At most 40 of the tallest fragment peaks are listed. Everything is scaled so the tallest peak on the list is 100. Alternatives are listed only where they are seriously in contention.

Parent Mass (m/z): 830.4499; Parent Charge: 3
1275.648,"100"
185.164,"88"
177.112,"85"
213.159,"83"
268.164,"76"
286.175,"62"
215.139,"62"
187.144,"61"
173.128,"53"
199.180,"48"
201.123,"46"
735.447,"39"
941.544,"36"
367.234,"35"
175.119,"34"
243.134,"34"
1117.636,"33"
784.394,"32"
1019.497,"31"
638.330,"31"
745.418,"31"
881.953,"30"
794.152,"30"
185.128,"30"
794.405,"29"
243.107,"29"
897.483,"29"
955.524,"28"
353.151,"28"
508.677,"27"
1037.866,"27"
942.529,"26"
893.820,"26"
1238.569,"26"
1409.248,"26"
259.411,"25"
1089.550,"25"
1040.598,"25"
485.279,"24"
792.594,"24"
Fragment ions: y(1) +R at 175.119, y(8) at 941.544, y(9) +V at 1040.598, y(20)++ at 1089.550, b(2) +LV at 213.159, a(2) at 185.164
Suggested sequence: LVVSSLEALESCFAVGPIIEKER (low)
Measured neutral mass: 2488.328 Da

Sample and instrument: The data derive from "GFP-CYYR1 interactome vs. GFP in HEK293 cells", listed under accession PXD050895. Sample species: Homo sapiens. The sample: strain: HEK293; material: cell lysate; extract: GFP-Trap affinity pull-down. The peptides come from proteins digested with trypsin. The measurements used Q Exactive HF-X as the mass spectrometer and HCD for fragmentation.